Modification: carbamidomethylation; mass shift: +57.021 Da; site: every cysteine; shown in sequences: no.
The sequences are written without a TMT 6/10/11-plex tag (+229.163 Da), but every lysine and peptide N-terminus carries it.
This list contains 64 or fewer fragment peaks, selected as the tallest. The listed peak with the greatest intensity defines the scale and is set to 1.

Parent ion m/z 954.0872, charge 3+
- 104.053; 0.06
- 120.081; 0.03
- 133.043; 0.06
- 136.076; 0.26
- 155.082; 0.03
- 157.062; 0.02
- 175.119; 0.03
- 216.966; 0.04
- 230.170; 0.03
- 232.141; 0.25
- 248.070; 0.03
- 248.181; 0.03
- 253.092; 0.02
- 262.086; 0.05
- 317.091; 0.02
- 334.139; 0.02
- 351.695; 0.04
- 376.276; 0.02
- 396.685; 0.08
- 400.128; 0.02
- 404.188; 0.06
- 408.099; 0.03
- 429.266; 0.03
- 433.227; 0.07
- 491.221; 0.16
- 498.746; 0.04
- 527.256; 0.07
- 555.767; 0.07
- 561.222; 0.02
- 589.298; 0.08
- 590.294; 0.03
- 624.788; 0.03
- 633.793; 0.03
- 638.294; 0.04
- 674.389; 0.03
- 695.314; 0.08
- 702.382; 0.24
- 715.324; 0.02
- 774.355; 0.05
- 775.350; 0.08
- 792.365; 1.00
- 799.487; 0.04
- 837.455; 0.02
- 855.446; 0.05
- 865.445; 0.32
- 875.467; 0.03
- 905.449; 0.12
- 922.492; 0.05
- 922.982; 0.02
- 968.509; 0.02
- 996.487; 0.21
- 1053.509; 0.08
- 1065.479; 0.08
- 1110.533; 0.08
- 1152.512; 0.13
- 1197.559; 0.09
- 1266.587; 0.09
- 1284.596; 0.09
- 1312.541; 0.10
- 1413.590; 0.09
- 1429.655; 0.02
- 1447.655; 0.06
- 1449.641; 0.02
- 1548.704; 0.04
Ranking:
  AQCIYMGGSSYTCSCLPGFSGDGR [99%]
Modified residues: only the fixed ones | Precursor mass error: +3.9 ppm | Explained intensity: 82% | Bonds covered: 21 of 23 | Precursor neutral mass: 2859.240 Da
Fragment matches: 104.053 is imm(M), 120.081 is imm(F), 133.043 is imm(C(cam)), 136.076 is imm(Y), 155.082 is int. PG, 175.119 is y1, 230.170 is whole tag, 232.141 is y2, 248.070 is int. CS, 262.086 is int. TC, 396.685 is y8^2, 404.188 is y4, 408.099 is int. CSC, 429.266 is b2, 491.221 is y5, 589.298 is b3, 638.294 is y6, 674.389 is a4, 695.314 is y7, 702.382 is b4, 774.355 is y8-H2O, 792.365 is y8, 837.455 is a5, 865.445 is b5, 905.449 is y9, 996.487 is b6, 1053.509 is b7, 1065.479 is y10, 1110.533 is b8, 1152.512 is y11, 1197.559 is b9, 1266.587 is b10-H2O, 1284.596 is b10, 1312.541 is y12, 1413.590 is y13, 1429.655 is b11-H2O, 1447.655 is b11, 1548.704 is b12

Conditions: Sample organism: Rattus norvegicus. The sample: material: adenohypophysis; multiplexed conditions: negative control and GnRH (gonadorelin) treated. The digesting enzyme was trypsin. Data were collected with HCD fragmentation on Q Exactive HF.